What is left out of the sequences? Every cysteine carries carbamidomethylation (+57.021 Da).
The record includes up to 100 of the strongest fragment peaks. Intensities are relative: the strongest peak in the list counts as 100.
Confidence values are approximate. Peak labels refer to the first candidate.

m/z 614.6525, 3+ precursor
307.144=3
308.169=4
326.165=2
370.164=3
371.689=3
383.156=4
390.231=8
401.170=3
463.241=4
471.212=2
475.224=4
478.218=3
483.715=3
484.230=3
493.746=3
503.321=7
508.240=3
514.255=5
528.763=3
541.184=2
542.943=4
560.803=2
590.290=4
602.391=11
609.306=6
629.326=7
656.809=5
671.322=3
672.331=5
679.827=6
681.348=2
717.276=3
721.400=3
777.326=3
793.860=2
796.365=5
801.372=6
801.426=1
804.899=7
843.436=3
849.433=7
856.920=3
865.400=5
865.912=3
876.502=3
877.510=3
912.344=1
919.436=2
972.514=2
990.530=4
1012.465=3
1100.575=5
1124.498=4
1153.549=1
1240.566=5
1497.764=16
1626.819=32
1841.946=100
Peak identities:
1841.95,p
1626.82,y14
1497.76,y13
602.39,y6
390.23,y4
503.32,y5
804.90,y14-H2O(2+)
1100.58,y10-H2O
1240.57,b10
542.94,y14(3+)
475.22,b8-H2O(2+)
990.53,y9
484.23,b8(2+)
541.18,int(HQDC)
972.51,y9-H2O
Candidate peptides:
#1 SKEELHQDCLVLATAK (prob. 90%)
Mods: only the fixed ones | Theoretical neutral mass: 1840.9353 Da | Intensity explained: 59% | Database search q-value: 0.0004 | Protein: Gem-associated protein 5 (GEMIN5, Q8TEQ6) | Position in protein: 859-874 | Species: Homo sapiens | Residues the ladder does not order: S1-K2, E4-Q7, C9-L10, A13-K16

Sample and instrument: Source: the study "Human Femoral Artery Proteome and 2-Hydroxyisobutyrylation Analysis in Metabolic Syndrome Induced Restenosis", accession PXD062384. The sample under study is from Homo sapiens. Enzymatic digestion was performed using trypsin. For these measurements the instrument was timsTOF Pro. These are deconvoluted peaks, so an ion of higher charge, the precursor included, can appear at its 1+ m/z.